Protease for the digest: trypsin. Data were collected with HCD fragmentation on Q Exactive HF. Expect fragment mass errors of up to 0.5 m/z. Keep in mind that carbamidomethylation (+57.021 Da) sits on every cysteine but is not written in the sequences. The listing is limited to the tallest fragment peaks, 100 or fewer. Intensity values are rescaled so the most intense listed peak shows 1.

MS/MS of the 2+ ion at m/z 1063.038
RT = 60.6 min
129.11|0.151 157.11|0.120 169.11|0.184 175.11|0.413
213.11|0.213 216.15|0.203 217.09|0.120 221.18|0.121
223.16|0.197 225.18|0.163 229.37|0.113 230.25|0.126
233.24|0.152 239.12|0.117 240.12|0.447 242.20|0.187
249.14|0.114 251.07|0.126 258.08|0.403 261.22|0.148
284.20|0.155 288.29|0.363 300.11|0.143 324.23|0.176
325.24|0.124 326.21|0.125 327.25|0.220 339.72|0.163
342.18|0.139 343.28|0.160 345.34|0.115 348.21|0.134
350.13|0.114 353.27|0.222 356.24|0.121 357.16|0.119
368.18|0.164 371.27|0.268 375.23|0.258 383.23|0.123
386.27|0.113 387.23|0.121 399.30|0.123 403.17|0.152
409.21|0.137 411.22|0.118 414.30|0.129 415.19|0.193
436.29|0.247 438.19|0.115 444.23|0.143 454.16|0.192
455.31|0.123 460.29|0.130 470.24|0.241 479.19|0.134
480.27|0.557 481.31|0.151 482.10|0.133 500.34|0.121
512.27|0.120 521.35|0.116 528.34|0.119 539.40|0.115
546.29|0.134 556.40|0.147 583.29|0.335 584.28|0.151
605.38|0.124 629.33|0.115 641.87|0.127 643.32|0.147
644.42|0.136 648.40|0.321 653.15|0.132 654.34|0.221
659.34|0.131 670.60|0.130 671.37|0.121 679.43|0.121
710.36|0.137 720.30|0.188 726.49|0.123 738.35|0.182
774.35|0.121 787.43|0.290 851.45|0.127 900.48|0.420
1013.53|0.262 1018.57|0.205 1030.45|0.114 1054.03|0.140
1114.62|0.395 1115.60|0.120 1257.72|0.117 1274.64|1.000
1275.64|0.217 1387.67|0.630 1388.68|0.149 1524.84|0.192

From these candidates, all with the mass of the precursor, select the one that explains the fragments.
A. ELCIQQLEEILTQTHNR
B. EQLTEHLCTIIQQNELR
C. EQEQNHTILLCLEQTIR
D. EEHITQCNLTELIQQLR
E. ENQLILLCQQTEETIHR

EQLTEHLCTIIQQNELR (B).

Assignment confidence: 0.99
Peak annotations: 1274.64 is y10, 1387.67 is y11, 240.12 is b2-H2O, 900.48 is y7, 175.11 is y1, 258.08 is b2, 1114.62 is y9, 288.29 is y2, 583.29 is b5-H2O, 787.43 is y6, 371.27 is b3, 1013.53 is y8, 1275.64 is y10 isotope, 454.16 is b4-H2O, 1524.84 is y12, 720.30 is b6-H2O, 738.35 is b6, 343.28 is a3, 1388.68 is y11 isotope, 444.23 is a4, 1054.03 is precursor-H2O 2+, 710.36 is a6, 659.34 is y5, 851.45 is b7, 1115.60 is y9 isotope, 157.11 is y1-H2O